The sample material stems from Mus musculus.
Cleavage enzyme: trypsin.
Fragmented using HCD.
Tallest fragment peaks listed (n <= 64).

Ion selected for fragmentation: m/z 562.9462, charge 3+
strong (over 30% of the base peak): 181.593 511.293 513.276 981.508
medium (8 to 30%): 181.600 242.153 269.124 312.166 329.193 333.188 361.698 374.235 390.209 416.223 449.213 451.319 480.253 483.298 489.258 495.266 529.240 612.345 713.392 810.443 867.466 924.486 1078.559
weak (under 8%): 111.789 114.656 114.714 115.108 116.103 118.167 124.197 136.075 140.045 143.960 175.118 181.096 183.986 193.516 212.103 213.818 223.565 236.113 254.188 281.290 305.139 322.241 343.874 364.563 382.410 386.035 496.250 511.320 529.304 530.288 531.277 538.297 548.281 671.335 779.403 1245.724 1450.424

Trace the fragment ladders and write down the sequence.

The neutral mass calculated from the precursor m/z 562.9462 and charge 3+ is 1685.817 Da.

y ions in order from the C-terminus, measured from water plus a proton (19.018):
y1 175.118: +156.100 = R
y3 329.193: +154.075 = possibly G + P (order not shown)
y4 416.223: +87.030 = S
y5 513.276: +97.053 = P
y6 612.345: +99.069 = V
y7 713.392: +101.047 = T
y8 810.443: +97.051 = P
y9 867.466: +57.023 = G
y10 924.486: +57.020 = G
y11 981.508: +57.022 = G
y12 1078.559: +97.051 = P
Difference between MH+ and the last y ion: 608.27 = a gap, not read here

That gives [gap 608.27]PGGGPTVPS[gap 154.075]R; these steps do not settle the rest.

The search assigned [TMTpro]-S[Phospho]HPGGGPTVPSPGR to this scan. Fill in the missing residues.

[TMTpro]-S[Phospho]H accounts for the 608.27 gap (calc. 608.264).
PG accounts for the 154.075 gap (calc. 154.074).
Calculated mass 1685.821 Da; observed 1685.817 Da.

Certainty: 99%
Marked peaks:
513.276 y5
511.293 b2-H3PO4
981.508 y11
924.486 y10
810.443 y8
390.209 b6-H3PO4 2+
1078.559 y12
867.466 y9
329.193 y3
269.124 internal-PGGG
489.258 b8-H3PO4 2+
333.188 b4-H3PO4 2+
612.345 y6
713.392 y7
312.166 y3-NH3
361.698 b5-H3PO4 2+
495.266 y5-H2O
416.223 y4
529.240 b8-H2O 2+
530.288 p-H3PO4 3+
212.103 internal-PGG
175.118 y1
496.250 y5-NH3
779.403 b6-H3PO4
305.139 b2 2+